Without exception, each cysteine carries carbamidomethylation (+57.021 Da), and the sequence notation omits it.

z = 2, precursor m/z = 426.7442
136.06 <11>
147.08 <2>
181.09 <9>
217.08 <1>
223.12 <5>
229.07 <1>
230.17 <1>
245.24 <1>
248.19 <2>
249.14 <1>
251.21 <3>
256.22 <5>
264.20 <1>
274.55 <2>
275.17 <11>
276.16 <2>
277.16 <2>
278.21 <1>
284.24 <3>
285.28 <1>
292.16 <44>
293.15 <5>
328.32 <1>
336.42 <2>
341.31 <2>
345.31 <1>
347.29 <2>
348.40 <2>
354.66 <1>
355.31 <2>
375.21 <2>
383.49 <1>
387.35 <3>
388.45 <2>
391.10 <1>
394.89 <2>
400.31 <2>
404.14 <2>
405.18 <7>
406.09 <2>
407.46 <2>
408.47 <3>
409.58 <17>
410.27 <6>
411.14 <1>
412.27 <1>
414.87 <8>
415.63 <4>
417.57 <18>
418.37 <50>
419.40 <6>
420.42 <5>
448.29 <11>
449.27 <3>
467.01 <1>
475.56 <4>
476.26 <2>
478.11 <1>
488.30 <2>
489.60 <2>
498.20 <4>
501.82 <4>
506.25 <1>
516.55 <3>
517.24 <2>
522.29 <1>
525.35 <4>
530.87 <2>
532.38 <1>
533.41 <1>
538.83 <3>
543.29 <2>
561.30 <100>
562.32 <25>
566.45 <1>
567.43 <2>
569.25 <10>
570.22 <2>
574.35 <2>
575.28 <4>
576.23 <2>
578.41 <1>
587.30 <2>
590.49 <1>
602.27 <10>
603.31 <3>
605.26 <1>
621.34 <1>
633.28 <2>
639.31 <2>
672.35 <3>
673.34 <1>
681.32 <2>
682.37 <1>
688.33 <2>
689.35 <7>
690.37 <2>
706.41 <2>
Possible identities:
  YQLTVTK	0.99
PTMs: none | Molecular formula: C39H65N9O12 | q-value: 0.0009 | Precursor neutral mass: 851.474 Da
Fragment ions: 147.08 (y1); 248.19 (y2); 275.17 (b2-NH3); 292.16 (b2); 405.18 (b3); 406.09 (b3 isotope); 417.57 (prec-H2O++); 448.29 (y4); 449.27 (y4 isotope); 488.30 (b4-H2O); 561.30 (y5); 562.32 (y5 isotope); 587.30 (b5-H2O); 672.35 (y6-NH3); 673.34 (y6-NH3 isotope)

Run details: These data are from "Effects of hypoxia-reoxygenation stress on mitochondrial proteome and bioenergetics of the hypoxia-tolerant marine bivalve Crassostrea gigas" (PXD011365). The origin of the sample is Magallana gigas. Recorded for this sample: material: gill mitochondria; extract: phosphoprotein-enriched mitochondrial proteins. Cleaved with trypsin. The fragment scans are low resolution (about ±0.5 m/z).